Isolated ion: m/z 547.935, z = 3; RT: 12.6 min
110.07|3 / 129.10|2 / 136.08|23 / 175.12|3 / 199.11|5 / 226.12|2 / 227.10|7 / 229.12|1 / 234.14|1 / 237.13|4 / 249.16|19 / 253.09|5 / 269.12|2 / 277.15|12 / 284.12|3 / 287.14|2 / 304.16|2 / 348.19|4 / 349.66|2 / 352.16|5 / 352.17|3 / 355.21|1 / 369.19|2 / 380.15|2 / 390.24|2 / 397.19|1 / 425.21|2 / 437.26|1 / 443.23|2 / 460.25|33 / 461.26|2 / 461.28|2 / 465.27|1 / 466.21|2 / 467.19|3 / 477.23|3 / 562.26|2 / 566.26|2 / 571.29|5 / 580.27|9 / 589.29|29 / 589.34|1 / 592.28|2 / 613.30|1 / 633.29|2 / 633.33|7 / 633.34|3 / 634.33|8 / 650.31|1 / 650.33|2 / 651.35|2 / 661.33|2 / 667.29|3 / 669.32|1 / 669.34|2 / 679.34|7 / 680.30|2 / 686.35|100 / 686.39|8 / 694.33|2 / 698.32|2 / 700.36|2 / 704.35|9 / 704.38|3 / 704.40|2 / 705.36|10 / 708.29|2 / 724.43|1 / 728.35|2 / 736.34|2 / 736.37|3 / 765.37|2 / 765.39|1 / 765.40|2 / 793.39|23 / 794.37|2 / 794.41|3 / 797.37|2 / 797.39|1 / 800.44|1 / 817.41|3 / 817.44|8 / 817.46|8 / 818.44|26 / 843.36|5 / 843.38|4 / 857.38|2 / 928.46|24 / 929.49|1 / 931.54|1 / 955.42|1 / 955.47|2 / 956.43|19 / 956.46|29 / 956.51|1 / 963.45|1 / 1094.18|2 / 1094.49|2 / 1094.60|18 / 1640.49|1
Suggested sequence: IDVHDVGGYPEGVER (prob. 0.99)
PTMs: none
Formula: C71H108N20O25
Matched intensity: 56%
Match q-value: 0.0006
Protein: Xaa-Pro dipeptidase (PEPD, P12955)
Residues: 374-388
Measured neutral mass: 1640.783 Da
Assigned peaks:
175.12: y1
304.16: y2
460.25: y4
589.29: y5
686.35: y6
425.21: y7^2
963.45: y9
229.12: b2
580.27: b5
679.34: b6
736.37: b7
793.39: b8
397.19: b8^2
956.46: b9
443.23: y4-17
571.29: y5-18
669.32: y6-17
562.26: b5-18
661.33: b6-18
651.35: a6
765.39: a8
928.46: a9
199.11: int PE-28
227.10: int PE
237.13: int VH
253.09: int HD
284.12: int PEG
352.16: int DVH
467.19: int DVHD
110.07: H immonium
136.08: Y immonium

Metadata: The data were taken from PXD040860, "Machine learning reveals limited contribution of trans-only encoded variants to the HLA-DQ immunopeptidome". Source organism: Homo sapiens. Recorded for this sample: run type: fraction series; strain: IHW09090; material: HLA-homozygous B lymphoblastoid cells; medium: RPMI with 15% fetal bovine serum and sodium pyruvate; extract: HLA-DQ-bound peptides (SPVL3 antibody affinity eluate); fraction: RP-HPLC fraction 19. The peptides were measured without protease digestion. The peptides were measured on TripleTOF 5600.